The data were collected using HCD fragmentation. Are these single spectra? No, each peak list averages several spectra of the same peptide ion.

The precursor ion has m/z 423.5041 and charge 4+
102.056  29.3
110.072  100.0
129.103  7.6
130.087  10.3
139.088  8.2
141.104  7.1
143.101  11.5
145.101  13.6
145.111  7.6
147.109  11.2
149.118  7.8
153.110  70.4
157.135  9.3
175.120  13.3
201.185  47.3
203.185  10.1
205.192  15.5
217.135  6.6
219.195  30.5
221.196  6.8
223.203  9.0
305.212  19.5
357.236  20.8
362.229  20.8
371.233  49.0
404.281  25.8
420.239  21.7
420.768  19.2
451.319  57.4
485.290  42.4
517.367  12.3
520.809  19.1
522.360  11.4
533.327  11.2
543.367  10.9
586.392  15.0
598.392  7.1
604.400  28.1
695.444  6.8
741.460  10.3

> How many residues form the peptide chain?
The peptide is 10 residues long.

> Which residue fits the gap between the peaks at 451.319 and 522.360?
The distance between the peaks is 71.041, which fits the residue mass of alanine (A), 71.037.

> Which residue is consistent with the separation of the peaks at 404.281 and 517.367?
The gap amounts to 113.086; the matching residue is leucine or isoleucine (L/I) at residue mass 113.084.

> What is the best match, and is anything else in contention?
(+304.21)-VISHVEAEAK(+304.21)
Est. probability: 99%

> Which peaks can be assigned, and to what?
110.07 imm(H)
451.32 y1+
371.23 b4++
485.29 b6++
102.06 imm(E)
604.40 b3+
404.28 b1+
362.23 b4-H2O++
305.21 intact tag
420.77 b5++
520.81 b7++
586.39 b3-H2O+
517.37 b2+
522.36 y2+
741.46 b4+

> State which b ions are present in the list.
b1, b2, b3, b4, b5, b6 and b7.

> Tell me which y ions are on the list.
y1 and y2.

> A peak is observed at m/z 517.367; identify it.
m/z 517.367 is identified as b2+, representing the first 2 residues (VI), charge 1+.